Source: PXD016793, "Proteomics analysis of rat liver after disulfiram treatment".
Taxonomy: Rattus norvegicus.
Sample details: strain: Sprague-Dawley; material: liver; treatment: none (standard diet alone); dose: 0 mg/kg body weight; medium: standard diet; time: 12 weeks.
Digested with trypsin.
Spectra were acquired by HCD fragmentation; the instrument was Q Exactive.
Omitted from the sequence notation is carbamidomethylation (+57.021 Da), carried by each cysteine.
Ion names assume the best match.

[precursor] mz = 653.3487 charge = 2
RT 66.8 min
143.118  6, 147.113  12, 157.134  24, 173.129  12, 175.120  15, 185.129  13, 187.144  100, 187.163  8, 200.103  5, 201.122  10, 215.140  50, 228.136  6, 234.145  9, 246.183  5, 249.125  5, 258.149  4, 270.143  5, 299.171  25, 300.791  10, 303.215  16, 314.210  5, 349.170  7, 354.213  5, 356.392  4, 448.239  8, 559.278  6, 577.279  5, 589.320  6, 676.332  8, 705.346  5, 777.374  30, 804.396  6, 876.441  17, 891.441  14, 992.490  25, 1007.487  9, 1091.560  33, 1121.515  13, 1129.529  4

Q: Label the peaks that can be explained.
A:
ion	m/z
y1	147.113
y2	234.145
y3	349.170
y4	448.239
y5	577.279
y6	705.346
y7	804.396
y8	891.441
y9	992.490
y10	1091.560
b2	215.140
b3	314.210
y5-18	559.278
a2	187.144
internal-VT-28	173.129
internal-VT	201.122
internal-VQ	228.136

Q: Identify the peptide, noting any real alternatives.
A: {"TIVTSVQEVDSK": 0.99}

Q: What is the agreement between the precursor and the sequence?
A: Taking 653.3485 as the calculated m/z, the error equals +0.4 ppm.

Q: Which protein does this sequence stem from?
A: Basigin (Bsg, P26453), residues 141 to 152.

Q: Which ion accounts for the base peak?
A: m/z 187.144 is due to a2, that is, the first 2 residues (TI), charge 1+, minus CO.

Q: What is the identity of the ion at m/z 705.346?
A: The annotation at m/z 705.346 is y6, which stands for the last 6 residues (QEVDSK), charge 1+.